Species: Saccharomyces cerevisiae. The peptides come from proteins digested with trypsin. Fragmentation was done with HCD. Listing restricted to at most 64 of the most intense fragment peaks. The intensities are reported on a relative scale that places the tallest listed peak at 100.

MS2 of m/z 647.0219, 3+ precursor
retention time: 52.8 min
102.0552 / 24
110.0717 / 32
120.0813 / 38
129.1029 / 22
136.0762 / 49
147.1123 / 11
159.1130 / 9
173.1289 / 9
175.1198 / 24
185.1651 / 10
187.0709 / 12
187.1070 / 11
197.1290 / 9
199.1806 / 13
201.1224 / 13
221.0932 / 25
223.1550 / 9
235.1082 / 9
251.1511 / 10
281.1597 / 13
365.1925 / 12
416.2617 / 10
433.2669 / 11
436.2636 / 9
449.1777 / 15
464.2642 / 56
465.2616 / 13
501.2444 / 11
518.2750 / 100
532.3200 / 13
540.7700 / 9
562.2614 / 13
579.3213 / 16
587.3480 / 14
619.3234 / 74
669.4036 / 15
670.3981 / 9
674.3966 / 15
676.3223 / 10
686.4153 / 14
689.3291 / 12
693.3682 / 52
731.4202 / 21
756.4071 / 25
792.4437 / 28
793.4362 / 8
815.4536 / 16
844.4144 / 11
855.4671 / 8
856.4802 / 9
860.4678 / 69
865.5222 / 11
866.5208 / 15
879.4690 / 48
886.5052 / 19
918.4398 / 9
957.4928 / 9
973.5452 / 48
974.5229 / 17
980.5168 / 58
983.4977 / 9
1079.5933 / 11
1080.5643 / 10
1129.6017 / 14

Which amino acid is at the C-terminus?
Arginine, written R.

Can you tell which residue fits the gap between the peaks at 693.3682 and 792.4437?
The interval measures 99.0755 and matches valine (V), residue mass 99.0684.

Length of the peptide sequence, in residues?
It contains 17 residues.

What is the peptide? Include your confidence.
HINVPLGEVTSVNYLQR
Conf.: 99%

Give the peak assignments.
102.0552: Imm-E, 110.0717: Imm-H, 136.0762: Imm-Y, 159.1130: int SV-CO, 173.1289: int VT-CO, 175.1198: y1, 187.0709: int GE, 187.1070: int SV, 197.1290: int VP, 201.1224: int VT, 223.1550: a2, 251.1511: b2, 281.1597: b5++, 365.1925: b3, 416.2617: y3, 436.2636: a4, 464.2642: b4, 579.3213: y4, 674.3966: b6, 693.3682: y5, 731.4202: b7, 792.4437: y6, 860.4678: b8, 879.4690: y7, 980.5168: y8, 1079.5933: y9, 1129.6017: b11-H2O

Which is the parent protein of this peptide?
GTPase MTG2, mitochondrial (MTG2, P38860), residues 64 to 80.

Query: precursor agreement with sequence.
The calculated m/z equals 647.0180; accordingly, the error equals +6.0 ppm.

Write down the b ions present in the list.
b2, b3, b4, b5, b6, b7 and b8.

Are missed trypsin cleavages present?
There are none.